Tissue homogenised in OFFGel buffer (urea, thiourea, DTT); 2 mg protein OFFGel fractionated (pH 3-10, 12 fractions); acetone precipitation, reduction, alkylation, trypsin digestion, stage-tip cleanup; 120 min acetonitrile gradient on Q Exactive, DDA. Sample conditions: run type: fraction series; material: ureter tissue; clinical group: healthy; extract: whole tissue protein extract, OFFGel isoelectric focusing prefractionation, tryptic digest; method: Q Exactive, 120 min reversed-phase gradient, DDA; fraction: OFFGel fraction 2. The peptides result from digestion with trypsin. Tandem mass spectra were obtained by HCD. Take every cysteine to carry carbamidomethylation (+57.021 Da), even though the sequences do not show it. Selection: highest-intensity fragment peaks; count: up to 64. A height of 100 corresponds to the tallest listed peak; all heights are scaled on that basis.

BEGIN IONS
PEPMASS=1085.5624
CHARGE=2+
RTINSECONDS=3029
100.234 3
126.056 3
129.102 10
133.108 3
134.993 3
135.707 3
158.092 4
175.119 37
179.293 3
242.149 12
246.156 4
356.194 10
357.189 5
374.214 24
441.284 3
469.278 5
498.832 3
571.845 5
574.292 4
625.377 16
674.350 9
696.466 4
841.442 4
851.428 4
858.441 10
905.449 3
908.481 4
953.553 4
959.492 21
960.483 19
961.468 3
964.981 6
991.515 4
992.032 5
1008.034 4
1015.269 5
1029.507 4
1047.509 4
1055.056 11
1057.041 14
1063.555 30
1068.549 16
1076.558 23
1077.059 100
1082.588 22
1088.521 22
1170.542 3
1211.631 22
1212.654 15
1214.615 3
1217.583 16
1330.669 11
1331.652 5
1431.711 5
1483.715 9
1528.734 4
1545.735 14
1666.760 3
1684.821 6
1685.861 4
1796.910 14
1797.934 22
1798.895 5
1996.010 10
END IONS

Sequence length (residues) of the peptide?
Its length is 19 residues.

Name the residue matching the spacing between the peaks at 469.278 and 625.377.
The peaks are 156.099 apart, matching arginine (R) with residue mass 156.101.

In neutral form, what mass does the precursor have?
In daltons, 2169.110, from (m/z − 1.00728) × 2.

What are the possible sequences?
LQNIRNTIEETGNLAEQAR
Conf.: almost certain, 99%

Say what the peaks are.
m/z 175.12: y1
m/z 246.16: y2
m/z 374.21: y3
m/z 574.29: y5
m/z 858.44: y8
m/z 959.49: y9
m/z 1088.52: y10
m/z 1217.58: y11
m/z 1330.67: y12
m/z 1431.71: y13
m/z 1545.74: y14
m/z 851.43: y15^2
m/z 964.98: y17^2
m/z 242.15: b2
m/z 356.19: b3
m/z 469.28: b4
m/z 625.38: b5
m/z 953.55: b8
m/z 1082.59: b9
m/z 1211.63: b10
m/z 1796.91: b16
m/z 1996.01: b18
m/z 158.09: y1-NH3
m/z 357.19: y3-NH3
m/z 1528.73: y14-NH3
m/z 1684.82: y15-NH3
m/z 1797.93: y16-NH3
m/z 441.28: a4
m/z 1076.56: precursor-H2O^2
m/z 1077.06: precursor-NH3^2

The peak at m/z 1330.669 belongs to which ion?
m/z 1330.669 is identified as y12, representing the last 12 residues (IEETGNLAEQAR), charge 1+.

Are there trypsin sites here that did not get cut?
1, located after R5.

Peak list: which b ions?
b2, b3, b4, b5, b8, b9, b10, b16 and b18.

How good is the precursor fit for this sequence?
Referenced to the computed m/z of 1085.5642, the error is -1.6 ppm.